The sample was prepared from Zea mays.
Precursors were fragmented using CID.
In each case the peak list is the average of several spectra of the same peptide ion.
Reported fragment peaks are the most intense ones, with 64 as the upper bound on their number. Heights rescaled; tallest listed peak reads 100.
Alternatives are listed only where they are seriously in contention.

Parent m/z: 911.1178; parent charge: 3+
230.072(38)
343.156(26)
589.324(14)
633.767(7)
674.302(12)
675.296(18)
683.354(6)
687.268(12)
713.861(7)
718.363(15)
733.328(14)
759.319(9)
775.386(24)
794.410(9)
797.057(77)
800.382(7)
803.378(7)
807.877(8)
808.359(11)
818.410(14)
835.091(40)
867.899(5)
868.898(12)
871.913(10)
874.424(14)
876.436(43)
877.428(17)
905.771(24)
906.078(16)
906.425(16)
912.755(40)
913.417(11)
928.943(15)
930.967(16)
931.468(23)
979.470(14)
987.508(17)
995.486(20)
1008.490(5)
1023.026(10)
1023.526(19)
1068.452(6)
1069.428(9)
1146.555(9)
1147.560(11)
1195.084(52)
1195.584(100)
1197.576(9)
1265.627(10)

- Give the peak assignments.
  589.324 -> y5+, 718.363 -> y6+ +E, 775.386 -> y7+ +G, 876.436 -> y8+ +T, 874.424 -> y15++, 930.967 -> y16++ +L, 987.508 -> y17++ +L, 1023.026 -> y18++ +A, 1146.555 -> y20++ +SC(cam), 1195.084 -> y21++ +P, 797.057 -> y21+++, 230.072 -> b2+ +DN, 343.156 -> b3+ +L, 687.268 -> b6+ +PSC(cam), 807.877 -> b14++, 871.913 -> b15++ +Q, 877.428 -> y8+ isotope, 931.468 -> y16++ isotope, 1023.526 -> y18++ isotope, 1195.584 -> y21++ isotope

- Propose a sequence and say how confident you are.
  - DNLPSC(cam)ALLNDKLC(cam)QITGEIDSVR (confident)